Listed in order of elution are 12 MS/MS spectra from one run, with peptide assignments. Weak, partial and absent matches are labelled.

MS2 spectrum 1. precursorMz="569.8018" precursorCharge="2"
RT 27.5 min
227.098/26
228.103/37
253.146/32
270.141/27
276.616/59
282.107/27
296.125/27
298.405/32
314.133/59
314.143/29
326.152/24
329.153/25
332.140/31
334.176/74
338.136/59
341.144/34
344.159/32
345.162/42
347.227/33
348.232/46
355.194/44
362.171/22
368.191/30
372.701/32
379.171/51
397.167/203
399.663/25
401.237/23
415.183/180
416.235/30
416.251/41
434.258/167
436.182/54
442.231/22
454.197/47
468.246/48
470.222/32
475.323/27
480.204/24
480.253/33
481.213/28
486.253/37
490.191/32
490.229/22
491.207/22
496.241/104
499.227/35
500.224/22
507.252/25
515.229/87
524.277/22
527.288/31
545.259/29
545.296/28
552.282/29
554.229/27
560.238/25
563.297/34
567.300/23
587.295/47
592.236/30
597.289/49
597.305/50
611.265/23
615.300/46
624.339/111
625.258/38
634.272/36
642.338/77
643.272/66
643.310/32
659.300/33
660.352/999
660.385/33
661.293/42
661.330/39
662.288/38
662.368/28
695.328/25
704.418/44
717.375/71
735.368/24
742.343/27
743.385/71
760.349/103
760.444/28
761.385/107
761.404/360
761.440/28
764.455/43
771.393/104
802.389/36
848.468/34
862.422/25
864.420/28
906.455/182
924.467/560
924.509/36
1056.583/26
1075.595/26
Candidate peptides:
#1 TIYTPESTVK [high, 99%]
Peak assignments: 660.352 [y(6)+], 924.467 [y(8)+], 761.404 [y(7)+], 906.455 [y(8)-H2O+], 415.183 [TPES internal], 434.258 [y(4)+], 642.338 [y(6)-H2O+], 743.385 [y(7)-H2O+], 314.133 [PES internal], 416.251 [y(4)-H2O+], 563.297 [y(5)+], 347.227 [y(3)+], 344.159 [YTP-H2O internal], 545.296 [y(5)-H2O+], 296.125 [PES-H2O internal], 362.171 [YTP internal]

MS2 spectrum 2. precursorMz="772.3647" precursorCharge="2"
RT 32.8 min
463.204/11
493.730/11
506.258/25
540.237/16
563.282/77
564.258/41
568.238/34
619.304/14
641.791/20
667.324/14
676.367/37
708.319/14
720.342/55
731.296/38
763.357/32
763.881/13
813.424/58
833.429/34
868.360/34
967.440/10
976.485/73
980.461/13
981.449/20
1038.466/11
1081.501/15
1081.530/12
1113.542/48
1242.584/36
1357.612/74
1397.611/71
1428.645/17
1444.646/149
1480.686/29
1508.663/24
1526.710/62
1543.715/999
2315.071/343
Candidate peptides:
#1 VSDEHYHLGPFDK [high, 99%]
Peak assignments: 1543.715 [p+], 1444.646 [y(12)+], 563.282 [y(5)+], 1357.612 [y(11)+], 976.485 [y(8)+], 1397.611 [b(12)+], 813.424 [y(7)+], 1113.542 [y(9)+], 731.296 [b(6)+], 676.367 [y(6)+], 1242.584 [y(10)+], 868.360 [b(7)+], 568.238 [b(5)+], 763.357 [p-H2O++], 506.258 [y(4)+], 641.791 [b(11)++], 981.449 [b(8)+], 540.237 [a(5)+], 1038.466 [b(9)+]
Likely co-fragmented peptide: GSTSMTM(ox)LGVTC(cam)QR, charge 2, m/z 772.85; its peaks: 463.204 [y(3)+], 564.258 [y(4)+], 720.342 [y(6)+], 833.429 [y(7)+], 980.461 [y(8)+]

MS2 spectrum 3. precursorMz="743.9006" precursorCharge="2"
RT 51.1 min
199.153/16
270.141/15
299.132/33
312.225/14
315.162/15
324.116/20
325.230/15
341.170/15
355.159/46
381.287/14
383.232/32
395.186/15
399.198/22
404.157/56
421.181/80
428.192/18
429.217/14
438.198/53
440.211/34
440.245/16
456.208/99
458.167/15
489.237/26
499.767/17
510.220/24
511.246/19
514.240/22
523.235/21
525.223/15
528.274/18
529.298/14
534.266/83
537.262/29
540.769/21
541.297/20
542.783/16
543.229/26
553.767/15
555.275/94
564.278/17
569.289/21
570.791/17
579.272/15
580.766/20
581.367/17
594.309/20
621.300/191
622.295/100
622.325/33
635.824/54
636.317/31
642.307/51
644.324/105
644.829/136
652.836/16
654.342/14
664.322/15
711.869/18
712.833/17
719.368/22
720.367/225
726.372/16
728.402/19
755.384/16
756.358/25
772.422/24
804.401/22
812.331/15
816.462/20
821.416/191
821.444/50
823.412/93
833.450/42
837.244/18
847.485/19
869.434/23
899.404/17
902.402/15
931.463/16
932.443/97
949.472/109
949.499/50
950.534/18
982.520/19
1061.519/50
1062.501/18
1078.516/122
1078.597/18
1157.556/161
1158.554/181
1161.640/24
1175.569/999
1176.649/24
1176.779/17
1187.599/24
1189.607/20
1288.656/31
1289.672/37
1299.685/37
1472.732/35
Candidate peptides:
#1 VVLPEQTVSLNC(cam)K [high, 99%]
Peak assignments: 1175.569 [y(10)+], 720.367 [y(6)+], 621.300 [y(5)+], 821.416 [y(7)+], 1158.554 [y(10)-H2O+ 13C], 1157.556 [y(10)-H2O+], 644.829 [y(11)++], 1078.516 [y(9)+], 949.472 [y(8)+], 456.208 [PEQT internal], 932.443 [y(8)-NH3+], 555.275 [PEQTV internal], 534.266 [y(4)+], 421.181 [y(3)+], 404.157 [y(3)-NH3+], 635.824 [y(11)-H2O++], 642.307 [PEQTVS internal], 355.159 [PEQ internal], 1288.656 [y(11)+], 636.317 [y(11)-NH3++], 931.463 [y(8)-H2O+], 315.162 [SLN internal], 312.225 [b(3)+]

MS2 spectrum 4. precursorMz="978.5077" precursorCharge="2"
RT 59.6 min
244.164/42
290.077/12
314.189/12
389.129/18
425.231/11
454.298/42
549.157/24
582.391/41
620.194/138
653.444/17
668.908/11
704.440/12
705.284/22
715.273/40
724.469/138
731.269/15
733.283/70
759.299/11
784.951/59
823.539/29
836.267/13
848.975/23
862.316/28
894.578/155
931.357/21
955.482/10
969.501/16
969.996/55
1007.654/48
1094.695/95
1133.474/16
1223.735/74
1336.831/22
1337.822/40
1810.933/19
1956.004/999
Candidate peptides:
#1 GSDEC(cam)AIESIAVAAKPIPK [high, 99%]
Peak assignments: 1956.004 [p+], 894.578 [y(9)+], 620.194 [b(6)+], 724.469 [y(7)+], 1094.695 [y(11)+], 1223.735 [y(12)+], 733.283 [b(7)+], 969.996 [p-NH3++], 1007.654 [y(10)+], 454.298 [y(4)+], 244.164 [y(2)+], 582.391 [y(5)+], 715.273 [b(7)-H2O+], 823.539 [y(8)+], 862.316 [b(8)+], 549.157 [b(5)+], 848.975 [y(16)++], 1336.831 [y(13)+], 705.284 [a(7)+], 931.357 [b(9)-H2O+], 389.129 [b(4)+], 653.444 [y(6)+], 1133.474 [b(11)+], 969.501 [p-H2O++], 290.077 [EC(cam) internal], 704.440 [y(14)++], 668.908 [y(13)++]

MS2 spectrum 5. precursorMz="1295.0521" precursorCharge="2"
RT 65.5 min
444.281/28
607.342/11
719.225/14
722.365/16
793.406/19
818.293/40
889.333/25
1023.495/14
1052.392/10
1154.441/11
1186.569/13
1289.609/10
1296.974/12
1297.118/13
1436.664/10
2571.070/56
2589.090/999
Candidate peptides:
#1 GC(cam)NEEEVAYTSYYTEADYPVTK [high, 99%]
Peak assignments: 2589.090 [p+], 818.293 [b(7)+], 444.281 [y(4)+], 889.333 [b(8)+], 793.406 [y(7)+], 722.365 [y(6)+], 719.225 [b(6)+], 1023.495 [y(9)+], 1186.569 [y(10)+], 607.342 [y(5)+], 1052.392 [b(9)+], 1436.664 [y(12)+]

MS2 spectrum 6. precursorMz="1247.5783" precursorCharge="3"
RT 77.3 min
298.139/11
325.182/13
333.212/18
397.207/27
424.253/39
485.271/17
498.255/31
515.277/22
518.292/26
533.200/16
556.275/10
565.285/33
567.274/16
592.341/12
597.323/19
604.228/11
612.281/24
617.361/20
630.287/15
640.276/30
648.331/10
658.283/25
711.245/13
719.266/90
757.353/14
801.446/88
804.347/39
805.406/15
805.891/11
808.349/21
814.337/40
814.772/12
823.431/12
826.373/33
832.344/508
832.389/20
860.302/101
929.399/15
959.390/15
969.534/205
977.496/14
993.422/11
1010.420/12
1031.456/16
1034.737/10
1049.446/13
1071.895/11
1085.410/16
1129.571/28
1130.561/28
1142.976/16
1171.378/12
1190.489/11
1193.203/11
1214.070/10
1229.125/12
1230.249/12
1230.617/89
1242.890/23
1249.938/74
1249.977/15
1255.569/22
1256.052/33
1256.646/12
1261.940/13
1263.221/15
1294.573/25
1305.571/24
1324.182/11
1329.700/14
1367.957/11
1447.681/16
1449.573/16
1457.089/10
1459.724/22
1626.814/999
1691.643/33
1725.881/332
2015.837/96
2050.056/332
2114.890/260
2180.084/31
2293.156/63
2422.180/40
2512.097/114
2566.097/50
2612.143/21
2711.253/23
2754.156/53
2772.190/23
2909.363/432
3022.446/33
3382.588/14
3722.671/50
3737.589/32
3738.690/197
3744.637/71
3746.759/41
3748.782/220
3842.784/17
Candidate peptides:
#1 DSGWSGEIPTC(cam)EEGGEPQVVPAEVTC(cam)PAPSVANSVK [high, 99%]
Peak assignments: 1626.814 [y(16)+], 832.344 [b(8)+], 2909.363 [y(28)+], 1725.881 [y(17)+], 2050.056 [y(20)+], 2114.890 [b(20)+], 969.534 [y(10)+], 2015.837 [b(19)+], 719.266 [b(7)+], 1230.617 [y(12)+], 801.446 [y(8)+], 2293.156 [y(23)+], 2754.156 [b(26)-H2O+], 814.337 [b(8)-H2O+], 2422.180 [y(24)+], 424.253 [PQVV internal], 804.347 [a(8)+], 1691.643 [b(16)+], 3022.446 [y(29)+], 565.285 [y(11)++], 498.255 [PAEVT internal], 1129.571 [y(11)+], 397.207 [GEIP internal], 518.292 [y(5)+], 658.283 [PAEVTC(cam) internal], 2711.253 [y(26)+], 2772.190 [b(26)+], 2612.143 [b(25)+], 617.361 [y(6)+], 333.212 [y(3)+], 485.271 [y(10)++], 533.200 [b(5)+], 805.406 [y(16)-NH3++], 929.399 [b(9)+], 592.341 [PQVVPA internal], 298.139 [PAE internal], 1190.489 [b(11)+], 556.275 [y(11)-H2O++]

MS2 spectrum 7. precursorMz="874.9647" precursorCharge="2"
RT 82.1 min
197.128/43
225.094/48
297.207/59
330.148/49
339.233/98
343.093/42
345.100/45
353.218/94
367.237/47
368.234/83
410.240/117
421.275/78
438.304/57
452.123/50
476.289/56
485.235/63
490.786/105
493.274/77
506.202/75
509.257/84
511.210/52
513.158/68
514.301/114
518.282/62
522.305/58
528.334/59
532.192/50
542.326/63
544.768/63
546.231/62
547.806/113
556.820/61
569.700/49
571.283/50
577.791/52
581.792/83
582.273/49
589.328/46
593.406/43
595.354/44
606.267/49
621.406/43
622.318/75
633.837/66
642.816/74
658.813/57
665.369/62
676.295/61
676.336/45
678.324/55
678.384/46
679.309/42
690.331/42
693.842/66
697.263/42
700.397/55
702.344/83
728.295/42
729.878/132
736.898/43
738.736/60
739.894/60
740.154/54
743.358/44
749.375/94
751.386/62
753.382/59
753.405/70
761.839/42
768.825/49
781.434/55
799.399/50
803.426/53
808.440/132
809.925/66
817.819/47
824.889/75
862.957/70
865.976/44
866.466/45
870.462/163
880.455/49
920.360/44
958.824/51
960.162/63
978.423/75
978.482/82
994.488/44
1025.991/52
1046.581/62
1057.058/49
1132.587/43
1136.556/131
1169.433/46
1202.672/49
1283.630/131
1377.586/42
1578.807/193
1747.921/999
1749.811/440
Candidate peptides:
#1 LGPVVFSADIQEAFQK [fairly high, 90%]
From protein: Globin domain-containing protein (LOC110486352, A0A8C7TAK3)
Peak assignments: 1578.807 [y(14)+], 1136.556 [y(10)+], 1283.630 [y(11)+], 978.482 [y(8)+], 493.274 [y(4)+], 622.318 [y(5)+], 700.397 [b(7)+], 367.237 [b(4)+], 595.354 [b(6)-H2O+]

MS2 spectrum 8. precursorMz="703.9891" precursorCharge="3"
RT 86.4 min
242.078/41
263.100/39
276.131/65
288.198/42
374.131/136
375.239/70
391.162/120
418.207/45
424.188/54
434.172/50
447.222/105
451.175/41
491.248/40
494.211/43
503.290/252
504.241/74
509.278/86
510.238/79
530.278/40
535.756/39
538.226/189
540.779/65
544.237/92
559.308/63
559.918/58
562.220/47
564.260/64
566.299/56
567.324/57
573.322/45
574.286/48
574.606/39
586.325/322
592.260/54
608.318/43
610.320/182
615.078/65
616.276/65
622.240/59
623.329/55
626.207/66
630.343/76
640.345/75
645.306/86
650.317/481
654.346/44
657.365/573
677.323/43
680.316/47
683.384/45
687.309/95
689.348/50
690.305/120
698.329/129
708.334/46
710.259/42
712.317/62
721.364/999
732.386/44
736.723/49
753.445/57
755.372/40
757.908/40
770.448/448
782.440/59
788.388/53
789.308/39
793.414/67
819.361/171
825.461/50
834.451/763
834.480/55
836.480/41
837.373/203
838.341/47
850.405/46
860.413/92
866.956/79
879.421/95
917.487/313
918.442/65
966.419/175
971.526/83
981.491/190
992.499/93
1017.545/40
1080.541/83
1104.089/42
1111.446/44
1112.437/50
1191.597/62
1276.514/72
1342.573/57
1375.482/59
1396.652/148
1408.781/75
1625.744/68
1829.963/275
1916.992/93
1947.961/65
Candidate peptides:
#1 FQDFLGEEYM(ox)IAM(ox)QSLR [high, 99%]
Peak assignments: 721.364 [y(6)+], 834.451 [y(7)+], 657.365 [y(6)-CH4SO+], 650.317 [y(5)+], 770.448 [y(7)-CH4SO+], 586.325 [y(5)-CH4SO+], 917.487 [y(8)-CH4SO+], 503.290 [y(4)+], 837.373 [b(7)+], 981.491 [y(8)+], 538.226 [b(4)+], 966.419 [b(8)+], 819.361 [b(7)-H2O+], 374.131 [b(3)-NH3+], 698.329 [p-NH3+++], 391.162 [b(3)+], 447.222 [FLGE internal], 860.413 [y(14)++], 1080.541 [y(9)-CH4SO+], 504.241 [QDFL internal], 1276.514 [b(10)+], 375.239 [y(3)+], 276.131 [b(2)+], 564.260 [y(9)-NH3++], 424.188 [YM(ox)I internal], 434.172 [AM(ox)QS internal], 1112.437 [b(9)-NH3+], 708.334 [b(6)+], 288.198 [y(2)+], 491.248 [y(8)++]

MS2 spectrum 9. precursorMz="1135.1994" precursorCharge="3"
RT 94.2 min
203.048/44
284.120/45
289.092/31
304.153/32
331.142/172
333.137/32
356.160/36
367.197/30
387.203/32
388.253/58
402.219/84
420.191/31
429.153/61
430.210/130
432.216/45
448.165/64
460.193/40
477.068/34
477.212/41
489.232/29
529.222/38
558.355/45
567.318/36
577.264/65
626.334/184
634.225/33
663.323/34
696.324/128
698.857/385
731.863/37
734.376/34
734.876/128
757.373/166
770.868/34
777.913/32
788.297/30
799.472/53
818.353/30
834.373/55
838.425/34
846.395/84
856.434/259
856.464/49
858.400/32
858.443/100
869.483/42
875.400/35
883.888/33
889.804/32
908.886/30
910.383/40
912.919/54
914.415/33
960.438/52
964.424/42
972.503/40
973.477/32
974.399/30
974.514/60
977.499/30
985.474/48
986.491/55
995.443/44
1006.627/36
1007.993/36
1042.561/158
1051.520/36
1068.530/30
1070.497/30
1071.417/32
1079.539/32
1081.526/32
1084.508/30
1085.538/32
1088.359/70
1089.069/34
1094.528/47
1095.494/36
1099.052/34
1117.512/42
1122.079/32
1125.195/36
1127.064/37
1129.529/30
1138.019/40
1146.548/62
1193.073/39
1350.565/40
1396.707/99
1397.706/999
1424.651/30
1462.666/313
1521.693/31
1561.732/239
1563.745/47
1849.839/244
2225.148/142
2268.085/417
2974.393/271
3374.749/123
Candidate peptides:
#1 C(cam)GLVPVMVEQYDAVQC(cam)SAPGEASSYFAVAVAK [fairly high, 90%]
Peak assignments: 698.857 [y(14)++], 1462.666 [b(13)+], 2974.393 [y(28)+], 856.434 [b(8)+], 1849.839 [b(16)+], 1561.732 [b(14)+], 626.334 [b(6)+], 331.142 [b(3)+], 757.373 [b(7)+], 1042.561 [y(10)+], 430.210 [b(4)+], 1396.707 [y(14)+], 402.219 [a(4)+], 388.253 [y(4)+], 912.919 [y(18)-H2O++], 985.474 [b(9)+], 558.355 [y(6)+], 529.222 [PGEASS internal], 734.376 [y(15)++], 838.425 [b(8)-H2O+], 1129.529 [p-NH3+++]

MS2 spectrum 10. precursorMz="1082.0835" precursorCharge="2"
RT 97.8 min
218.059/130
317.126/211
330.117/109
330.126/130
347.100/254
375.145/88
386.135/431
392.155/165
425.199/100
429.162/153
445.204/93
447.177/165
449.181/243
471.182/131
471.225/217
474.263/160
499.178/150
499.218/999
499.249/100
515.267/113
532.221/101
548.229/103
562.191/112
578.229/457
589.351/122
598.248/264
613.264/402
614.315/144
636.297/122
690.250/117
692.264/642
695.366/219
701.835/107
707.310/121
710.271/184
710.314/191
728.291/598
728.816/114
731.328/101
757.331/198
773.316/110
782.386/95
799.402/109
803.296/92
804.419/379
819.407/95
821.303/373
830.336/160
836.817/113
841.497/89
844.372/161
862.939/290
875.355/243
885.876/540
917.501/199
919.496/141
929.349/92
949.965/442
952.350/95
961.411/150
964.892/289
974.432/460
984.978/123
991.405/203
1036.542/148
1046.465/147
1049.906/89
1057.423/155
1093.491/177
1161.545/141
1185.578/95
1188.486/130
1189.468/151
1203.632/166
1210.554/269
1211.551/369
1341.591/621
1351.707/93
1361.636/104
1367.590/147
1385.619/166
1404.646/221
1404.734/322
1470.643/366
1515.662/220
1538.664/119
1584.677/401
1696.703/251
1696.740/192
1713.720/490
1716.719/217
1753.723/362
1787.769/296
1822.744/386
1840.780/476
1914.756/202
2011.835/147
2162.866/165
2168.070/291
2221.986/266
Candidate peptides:
#1 AVTINDVVTTLASQYIGLER [low, 60%]
Peak assignments: 695.366 [b(7)-H2O+], 474.263 [y(4)+], 1036.542 [y(9)+], 614.315 [b(6)+], 1351.707 [y(12)+]

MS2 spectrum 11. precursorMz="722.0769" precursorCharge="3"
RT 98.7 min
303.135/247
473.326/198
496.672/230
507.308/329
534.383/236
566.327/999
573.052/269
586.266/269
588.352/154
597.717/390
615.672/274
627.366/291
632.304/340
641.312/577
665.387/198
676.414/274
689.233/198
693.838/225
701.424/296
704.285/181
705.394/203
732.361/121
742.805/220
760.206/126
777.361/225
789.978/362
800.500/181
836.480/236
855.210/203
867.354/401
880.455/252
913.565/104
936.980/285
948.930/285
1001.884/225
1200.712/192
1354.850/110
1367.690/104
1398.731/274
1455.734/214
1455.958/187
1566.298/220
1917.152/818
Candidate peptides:
#1 SC(cam)PAAVVQPLLDLVIDGLKR [fairly high, 90%]
Peak assignments: 566.327 [PAAVVQ internal], 1917.152 [y(18)+], 789.978 [y(14)++], 701.424 [y(6)+], 676.414 [y(12)++], 586.266 [b(6)+], 473.326 [y(4)+], 800.500 [y(7)+], 588.352 [y(5)+], 913.565 [y(8)+]

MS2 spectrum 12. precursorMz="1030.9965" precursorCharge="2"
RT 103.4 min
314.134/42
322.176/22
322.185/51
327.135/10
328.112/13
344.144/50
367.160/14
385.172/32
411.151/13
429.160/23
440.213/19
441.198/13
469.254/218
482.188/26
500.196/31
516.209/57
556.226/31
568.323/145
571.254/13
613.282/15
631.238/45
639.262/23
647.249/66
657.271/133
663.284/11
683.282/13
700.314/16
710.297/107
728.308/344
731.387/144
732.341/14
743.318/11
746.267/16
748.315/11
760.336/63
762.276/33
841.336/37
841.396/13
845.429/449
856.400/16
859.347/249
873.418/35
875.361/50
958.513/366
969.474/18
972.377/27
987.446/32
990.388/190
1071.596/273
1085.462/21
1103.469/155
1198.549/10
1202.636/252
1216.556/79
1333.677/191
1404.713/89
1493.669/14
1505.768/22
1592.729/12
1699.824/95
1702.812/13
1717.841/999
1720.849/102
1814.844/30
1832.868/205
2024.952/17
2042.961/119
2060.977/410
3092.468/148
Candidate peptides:
#1 DLDPDTAMMLINYVFFR [high, 99%]
From protein: Alpha-1-antiproteinase-like protein (antiprot1, A0A8C7PFG9)
Peak assignments: 1717.841 [y(14)+], 845.429 [y(6)+], 2060.977 [p+], 958.513 [y(7)+], 728.308 [b(7)+], 1071.596 [y(8)+], 1202.636 [y(9)+], 859.347 [b(8)+], 469.254 [y(3)+], 1832.868 [y(15)+], 1333.677 [y(10)+], 990.388 [b(9)+], 1103.469 [b(10)+], 568.323 [y(4)+], 731.387 [y(5)+], 657.271 [b(6)+], 710.297 [b(7)-H2O+], 1699.824 [y(14)-H2O+], 1404.713 [y(11)+], 1216.556 [b(11)+], 647.249 [PDTAMM internal], 516.209 [PDTAM internal], 322.185 [y(2)+], 344.144 [b(3)+], 314.134 [PDT internal], 841.336 [b(8)-H2O+], 385.172 [PDTA internal], 556.226 [b(5)+], 1814.844 [y(15)-H2O+], 972.377 [b(9)-H2O+], 639.262 [b(6)-H2O+], 429.160 [DPDT internal], 1505.768 [y(12)+], 1085.462 [b(10)-H2O+], 700.314 [a(7)+], 1493.669 [b(13)+], 441.198 [b(4)+], 328.112 [DPD internal], 1592.729 [b(14)+], 1198.549 [b(11)-H2O+]

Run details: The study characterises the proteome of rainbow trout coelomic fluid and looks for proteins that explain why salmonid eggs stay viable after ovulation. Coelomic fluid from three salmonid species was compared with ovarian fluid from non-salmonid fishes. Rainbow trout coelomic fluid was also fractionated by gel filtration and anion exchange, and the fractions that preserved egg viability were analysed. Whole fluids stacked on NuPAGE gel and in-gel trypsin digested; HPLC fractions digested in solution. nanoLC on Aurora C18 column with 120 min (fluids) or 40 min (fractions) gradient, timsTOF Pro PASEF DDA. Cleaved with trypsin. Acquired on timsTOF Pro.